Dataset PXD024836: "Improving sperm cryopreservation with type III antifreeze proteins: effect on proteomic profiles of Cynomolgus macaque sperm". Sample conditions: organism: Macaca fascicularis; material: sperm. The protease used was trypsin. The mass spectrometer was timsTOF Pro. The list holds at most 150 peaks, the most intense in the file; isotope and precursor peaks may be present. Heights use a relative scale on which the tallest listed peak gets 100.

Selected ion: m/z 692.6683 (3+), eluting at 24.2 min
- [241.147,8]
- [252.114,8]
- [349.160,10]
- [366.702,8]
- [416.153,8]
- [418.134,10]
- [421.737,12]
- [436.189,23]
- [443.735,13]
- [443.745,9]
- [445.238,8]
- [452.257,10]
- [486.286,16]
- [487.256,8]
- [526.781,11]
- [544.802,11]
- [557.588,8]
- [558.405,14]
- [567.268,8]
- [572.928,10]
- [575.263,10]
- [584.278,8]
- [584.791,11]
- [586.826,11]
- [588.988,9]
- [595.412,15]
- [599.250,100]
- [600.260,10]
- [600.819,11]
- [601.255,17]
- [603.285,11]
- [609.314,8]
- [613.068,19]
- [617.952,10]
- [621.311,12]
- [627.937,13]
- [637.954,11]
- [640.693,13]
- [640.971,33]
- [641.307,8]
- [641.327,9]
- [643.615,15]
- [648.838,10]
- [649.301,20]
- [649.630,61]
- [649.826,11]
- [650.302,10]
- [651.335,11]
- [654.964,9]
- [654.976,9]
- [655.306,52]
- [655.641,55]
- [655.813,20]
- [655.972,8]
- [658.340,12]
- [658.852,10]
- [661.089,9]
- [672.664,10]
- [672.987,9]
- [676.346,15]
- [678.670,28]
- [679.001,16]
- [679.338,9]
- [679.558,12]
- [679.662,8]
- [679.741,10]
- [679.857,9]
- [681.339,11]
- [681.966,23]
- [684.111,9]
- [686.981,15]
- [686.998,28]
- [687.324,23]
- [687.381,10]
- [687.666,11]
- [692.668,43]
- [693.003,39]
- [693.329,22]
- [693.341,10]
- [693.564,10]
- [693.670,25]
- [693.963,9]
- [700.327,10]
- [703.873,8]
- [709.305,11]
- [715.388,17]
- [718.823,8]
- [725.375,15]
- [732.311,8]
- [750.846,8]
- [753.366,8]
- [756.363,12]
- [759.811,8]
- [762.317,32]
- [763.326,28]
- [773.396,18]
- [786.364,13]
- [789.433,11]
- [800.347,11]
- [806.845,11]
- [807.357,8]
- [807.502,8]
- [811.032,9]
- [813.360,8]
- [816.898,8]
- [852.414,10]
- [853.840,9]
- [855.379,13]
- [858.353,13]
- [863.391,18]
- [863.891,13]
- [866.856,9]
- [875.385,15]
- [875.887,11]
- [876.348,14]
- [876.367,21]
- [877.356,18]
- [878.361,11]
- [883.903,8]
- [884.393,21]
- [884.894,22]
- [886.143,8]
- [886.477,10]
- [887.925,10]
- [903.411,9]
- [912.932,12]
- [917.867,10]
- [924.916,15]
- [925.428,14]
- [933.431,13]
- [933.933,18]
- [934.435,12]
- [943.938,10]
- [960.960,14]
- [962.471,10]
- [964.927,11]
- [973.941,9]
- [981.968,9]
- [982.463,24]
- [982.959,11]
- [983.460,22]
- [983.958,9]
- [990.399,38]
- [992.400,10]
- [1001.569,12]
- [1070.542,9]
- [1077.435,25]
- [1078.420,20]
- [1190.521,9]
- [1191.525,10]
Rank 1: LPVGPNHK(carb)LSNNYYC(cam)TR
Confidence: good
Alternative assignments: none
Elemental formula: C90H138N28O27S | Monoisotopic mass: 2075.0007 Da | Explained intensity: 27% | Observed mass: 2074.983 Da | Order taken from the database: P5-H7, C15-R17
Peak annotations: y_4 (599.250), prec^3 (692.668), prec^3 isotope (693.003), y_7 (990.399), y_5 (762.317), prec-NH3^3 (686.998), y_5 isotope (763.326), y_8 (1077.435), y_3 (436.189), y_6 (876.367), y_15^2 isotope (933.933), b_7 (715.388), y_15-NH3^2 (924.916), y_14-NH3^2 (875.385), y_15^2 (933.431), y_13^2 (855.379), y_6-H2O (858.353), y_15^2 2nd isotope (934.435), y_14-NH3^2 isotope (875.887), b_11^2 (600.819), prec^3 2nd isotope (693.341), int. PNH (349.160), b_12-H2O^2 (648.838), y_9 isotope (1191.525), b_8^2 (443.745), y_16^3 (654.976), y_9 (1190.521), y_16^2 (981.968), y_14^2 (883.903)